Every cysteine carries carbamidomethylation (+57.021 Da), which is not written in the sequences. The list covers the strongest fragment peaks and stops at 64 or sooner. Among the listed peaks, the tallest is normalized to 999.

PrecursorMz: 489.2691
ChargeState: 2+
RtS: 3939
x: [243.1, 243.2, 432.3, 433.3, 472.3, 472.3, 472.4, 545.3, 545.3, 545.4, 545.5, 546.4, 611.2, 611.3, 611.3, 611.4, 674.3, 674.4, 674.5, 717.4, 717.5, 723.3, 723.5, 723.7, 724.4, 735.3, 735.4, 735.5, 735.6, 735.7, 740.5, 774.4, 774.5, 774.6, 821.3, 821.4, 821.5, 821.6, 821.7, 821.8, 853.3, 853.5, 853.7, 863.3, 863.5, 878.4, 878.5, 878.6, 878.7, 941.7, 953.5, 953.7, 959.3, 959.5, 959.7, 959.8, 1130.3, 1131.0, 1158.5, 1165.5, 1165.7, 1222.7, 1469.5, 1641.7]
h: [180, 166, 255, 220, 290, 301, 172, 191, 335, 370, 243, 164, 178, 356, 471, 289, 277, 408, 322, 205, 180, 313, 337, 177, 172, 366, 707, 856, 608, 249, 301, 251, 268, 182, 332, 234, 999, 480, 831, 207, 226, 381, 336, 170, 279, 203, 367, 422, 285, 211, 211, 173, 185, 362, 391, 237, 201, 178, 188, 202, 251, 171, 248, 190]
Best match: VGFEIIN[+0.9840]GK
Confidence: 90%
Calculated mass: 976.5229 Da | Share of listed intensity explained: 14% | Bond coverage: 6 of 8 | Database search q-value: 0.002 | Protein match: Large ribosomal subunit protein uL24 (rplX, Q6MSN6) | Residues: 84-92 | Order taken from the database: I6-N7, G8-K9
Peak assignments:
  432.3 y4
  545.4 y5
  674.4 y6
  774.5 b7
  821.5 y7
  878.6 y8

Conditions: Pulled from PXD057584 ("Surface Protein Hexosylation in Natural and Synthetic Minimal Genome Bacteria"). Organisms in this study: Mycoplasmoides genitalium G37 and Mycoplasma mycoides subsp. capri str. GM12. The sample: strain: JCVI-Syn3A; material: membrane-enriched cell fraction; genotype: synthetic minimal genome; medium: SP4 medium with 3 mg/mL maltose; time: stationary phase; extract: trypsin/Lys-C digest, C18 cleanup. The protease here was trypsin. For these measurements the instrument was LTQ Orbitrap Velos Pro. Expect fragment mass errors of up to 0.5 m/z.